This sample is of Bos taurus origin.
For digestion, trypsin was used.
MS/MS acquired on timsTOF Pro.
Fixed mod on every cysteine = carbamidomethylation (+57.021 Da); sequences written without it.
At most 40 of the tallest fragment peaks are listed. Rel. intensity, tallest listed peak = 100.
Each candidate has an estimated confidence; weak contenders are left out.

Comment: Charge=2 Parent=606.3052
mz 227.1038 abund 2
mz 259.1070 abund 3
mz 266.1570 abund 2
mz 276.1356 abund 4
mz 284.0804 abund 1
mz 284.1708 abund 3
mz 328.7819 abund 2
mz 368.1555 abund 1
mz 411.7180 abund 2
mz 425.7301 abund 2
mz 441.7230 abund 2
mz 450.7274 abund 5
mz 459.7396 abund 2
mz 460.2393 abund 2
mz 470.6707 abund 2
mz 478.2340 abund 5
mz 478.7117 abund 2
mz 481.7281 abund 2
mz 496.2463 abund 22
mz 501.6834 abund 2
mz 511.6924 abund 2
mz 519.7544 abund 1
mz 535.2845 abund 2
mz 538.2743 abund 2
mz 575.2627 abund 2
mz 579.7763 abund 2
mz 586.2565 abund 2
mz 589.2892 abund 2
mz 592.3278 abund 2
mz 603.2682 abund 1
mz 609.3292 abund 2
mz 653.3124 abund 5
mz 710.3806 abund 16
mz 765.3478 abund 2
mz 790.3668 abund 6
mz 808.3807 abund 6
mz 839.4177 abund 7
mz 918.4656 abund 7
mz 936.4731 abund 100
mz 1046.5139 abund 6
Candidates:
  FQPETLPDHK [99%]
Modifications: none
Elemental formula: C55H82N14O17
Monoisotopic mass: 1210.5982 Da
Explained intensity: 78%
Bond coverage: 6 of 9
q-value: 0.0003
Annotated peaks: 284.1708 = y2 | 496.2463 = y4 | 609.3292 = y5 | 710.3806 = y6 | 839.4177 = y7 | 936.4731 = y8 | 276.1356 = b2 | 603.2682 = b5 | 266.1570 = y2-18 | 478.2340 = y4-18 | 918.4656 = y8-18 | 459.7396 = y8-18^2 | 1046.5139 = y9-18 | 259.1070 = b2-17 | 586.2565 = b5-17 | 653.3124 = internal PETLPD